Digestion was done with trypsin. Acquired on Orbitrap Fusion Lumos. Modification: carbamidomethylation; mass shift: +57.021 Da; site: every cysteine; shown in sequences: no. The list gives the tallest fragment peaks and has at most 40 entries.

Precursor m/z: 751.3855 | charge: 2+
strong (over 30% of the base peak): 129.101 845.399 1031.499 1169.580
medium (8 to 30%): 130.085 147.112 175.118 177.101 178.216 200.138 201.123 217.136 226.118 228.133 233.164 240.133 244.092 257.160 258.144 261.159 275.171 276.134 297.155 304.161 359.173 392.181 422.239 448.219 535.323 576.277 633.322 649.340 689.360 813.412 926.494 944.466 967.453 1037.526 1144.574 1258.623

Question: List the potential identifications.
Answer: GFKDQIYDIFQK
Confidence: 0.99

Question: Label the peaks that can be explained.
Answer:
| m/z | ion |
|---|---|
| 129.101 | y1-H2O |
| 130.085 | y1-NH3 |
| 147.112 | y1 |
| 177.101 | a2 |
| 257.160 | y2-H2O |
| 258.144 | y2-NH3 |
| 275.171 | y2 |
| 392.181 | internal IYD |
| 422.239 | y3 |
| 448.219 | b4 |
| 535.323 | y4 |
| 576.277 | b5 |
| 633.322 | y5-NH3 |
| 649.340 | y10++ |
| 689.360 | b6 |
| 813.412 | y6 |
| 926.494 | y7 |
| 967.453 | b8 |
| 1037.526 | y8-NH3 |
| 1169.580 | y9 |
Probably mixed in: MINLSVPDTIDER/2 at m/z 751.88, with y1 175.118, y2 304.161, b3 359.173, y7 845.399, y8 944.466, y9 1031.499, y10 1144.574, y11 1258.623